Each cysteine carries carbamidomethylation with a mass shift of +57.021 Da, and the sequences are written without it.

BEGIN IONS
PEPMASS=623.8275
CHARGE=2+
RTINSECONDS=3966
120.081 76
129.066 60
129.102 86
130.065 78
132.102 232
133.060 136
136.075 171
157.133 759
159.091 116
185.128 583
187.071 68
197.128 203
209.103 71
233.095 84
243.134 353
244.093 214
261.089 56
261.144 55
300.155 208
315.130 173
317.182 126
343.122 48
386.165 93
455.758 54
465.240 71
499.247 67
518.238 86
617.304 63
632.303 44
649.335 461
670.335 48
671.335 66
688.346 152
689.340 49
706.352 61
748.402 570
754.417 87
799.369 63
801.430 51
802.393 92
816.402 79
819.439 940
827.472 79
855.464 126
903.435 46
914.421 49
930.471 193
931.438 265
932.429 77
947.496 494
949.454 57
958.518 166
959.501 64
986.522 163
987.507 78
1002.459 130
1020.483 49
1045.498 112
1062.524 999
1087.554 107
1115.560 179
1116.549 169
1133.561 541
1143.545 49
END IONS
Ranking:
1. LADQAVRTMEI 0.99
Elemental formula: C52H91N15O18S
Mass error: +1.4 ppm
Matched intensity: 71%
Bonds covered: 10 of 10
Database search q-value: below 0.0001
Source protein: Bridging integrator 2 (BIN2, Q9UBW5)
Protein positions: 117-127
Cleavage: one end was not made by the enzyme
Stretches of unproven order: none
Explained peaks: {"132.102": "y1", "157.133": "a2", "185.128": "b2", "187.071": "internal AD", "233.095": "internal TM", "243.134": "y2-18", "244.093": "internal DQ", "261.089": "internal ME", "261.144": "y2", "300.155": "b3", "315.130": "internal ADQ", "386.165": "internal ADQA", "499.247": "b5", "518.238": "internal RTME", "632.303": "y5-17", "649.335": "y5", "748.402": "y6", "754.417": "b7", "801.430": "y7-18", "819.439": "y7", "827.472": "a8", "855.464": "b8", "930.471": "y8-17", "947.496": "y8", "1045.498": "y9-17", "1062.524": "y9", "1087.554": "a10", "1115.560": "b10", "1133.561": "y10"}

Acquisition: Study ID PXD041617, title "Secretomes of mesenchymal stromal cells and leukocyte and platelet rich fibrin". Species sampled: Homo sapiens. Sample details: material: L-PRF conditioned medium; extract: conditioned medium, 3 kDa ultrafiltration. Protease used: trypsin. Precursors were fragmented using HCD; instrument: LTQ Orbitrap Elite.